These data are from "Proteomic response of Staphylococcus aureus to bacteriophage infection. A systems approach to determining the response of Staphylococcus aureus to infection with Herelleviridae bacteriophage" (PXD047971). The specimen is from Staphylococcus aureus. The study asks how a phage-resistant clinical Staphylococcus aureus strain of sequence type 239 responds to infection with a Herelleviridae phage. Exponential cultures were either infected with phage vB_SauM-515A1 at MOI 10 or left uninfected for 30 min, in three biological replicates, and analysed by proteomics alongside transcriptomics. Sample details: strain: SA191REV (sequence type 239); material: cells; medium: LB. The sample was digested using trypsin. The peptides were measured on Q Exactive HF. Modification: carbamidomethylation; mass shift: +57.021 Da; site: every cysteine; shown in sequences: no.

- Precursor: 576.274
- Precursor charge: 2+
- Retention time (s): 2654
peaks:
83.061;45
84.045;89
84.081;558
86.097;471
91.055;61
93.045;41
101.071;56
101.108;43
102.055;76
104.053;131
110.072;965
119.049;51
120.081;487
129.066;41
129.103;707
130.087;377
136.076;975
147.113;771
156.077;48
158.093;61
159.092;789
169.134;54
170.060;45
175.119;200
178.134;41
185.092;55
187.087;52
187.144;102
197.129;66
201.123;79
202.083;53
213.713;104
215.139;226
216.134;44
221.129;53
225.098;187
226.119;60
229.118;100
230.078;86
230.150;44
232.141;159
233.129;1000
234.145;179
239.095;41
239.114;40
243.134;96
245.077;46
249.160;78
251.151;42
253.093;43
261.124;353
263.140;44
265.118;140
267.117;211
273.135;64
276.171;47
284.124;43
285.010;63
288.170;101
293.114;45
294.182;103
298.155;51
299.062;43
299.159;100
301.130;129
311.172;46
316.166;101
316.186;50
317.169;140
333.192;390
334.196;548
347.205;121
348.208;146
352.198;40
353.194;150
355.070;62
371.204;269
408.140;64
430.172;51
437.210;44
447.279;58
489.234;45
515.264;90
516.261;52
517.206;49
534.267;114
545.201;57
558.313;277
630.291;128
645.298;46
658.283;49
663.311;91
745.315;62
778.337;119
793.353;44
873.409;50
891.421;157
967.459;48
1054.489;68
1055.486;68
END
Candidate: PYLDEYHSK
Confidence in the match: 0.99
PTMs: none; Formula: C53H74N12O17; Calculated mass: 1150.5295 Da; Share of listed intensity explained: 57%; Cleavages seen: 8 of 8; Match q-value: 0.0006
Matched peaks: 84.05 [imm(E-H2O)], 84.08 [imm(K-NH3)], 86.10 [imm(L/I)], 101.11 [imm(K)], 102.06 [imm(E)], 110.07 [imm(H)], 129.10 [y_1-H2O], 130.09 [y_1-NH3], 136.08 [imm(Y)], 147.11 [y_1], 201.12 [LD-CO internal], 216.13 [y_2-H2O], 225.10 [HS internal], 229.12 [LD internal], 233.13 [a_2], 234.15 [y_2], 245.08 [DE internal], 261.12 [b_2], 265.12 [EY-CO internal], 273.14 [YH-CO internal], 293.11 [EY internal], 301.13 [YH internal], 353.19 [y_3-H2O], 371.20 [y_3], 408.14 [DEY internal], 430.17 [EYH internal], 437.21 [y_7-H2O++], 489.23 [b_4], 516.26 [y_4-H2O], 517.21 [EYHS internal], 534.27 [y_4], 545.20 [DEYH internal], 645.30 [y_5-H2O], 663.31 [y_5], 778.34 [y_6], 873.41 [y_7-H2O], 891.42 [y_7], 1054.49 [y_8], 1055.49 [y_8 isotope]